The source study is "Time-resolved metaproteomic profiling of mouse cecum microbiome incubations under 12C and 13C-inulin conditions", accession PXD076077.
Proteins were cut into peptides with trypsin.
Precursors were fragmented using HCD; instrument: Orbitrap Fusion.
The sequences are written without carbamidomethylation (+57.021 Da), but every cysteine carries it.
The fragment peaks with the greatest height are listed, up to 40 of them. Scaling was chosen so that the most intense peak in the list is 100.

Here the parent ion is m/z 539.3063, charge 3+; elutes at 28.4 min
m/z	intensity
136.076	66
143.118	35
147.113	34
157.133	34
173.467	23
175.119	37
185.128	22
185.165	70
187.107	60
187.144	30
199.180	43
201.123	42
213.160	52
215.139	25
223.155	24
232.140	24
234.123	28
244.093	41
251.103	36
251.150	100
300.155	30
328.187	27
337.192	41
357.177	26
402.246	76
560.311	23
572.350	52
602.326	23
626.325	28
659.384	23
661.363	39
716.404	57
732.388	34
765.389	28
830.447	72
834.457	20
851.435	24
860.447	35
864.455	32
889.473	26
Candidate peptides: {"LHLAHTLNGSGLAVGR": "near certain"}
Modified residues: none; Molecular formula: C70H118N24O20; Precursor error: +1.0 ppm; Intensity explained: 35%; Residues the ladder does not order: L1-H2, L3-T6, G11-L12, A13-V14
Fragment annotation: y1 (175.119), a2 (223.155), y2 (232.140), b2 (251.150), b6-H2O 2+ (328.187), b6 2+ (337.192), y4 (402.246), y6 (572.350), y7 (659.384), y8 (716.404), y9 (830.447)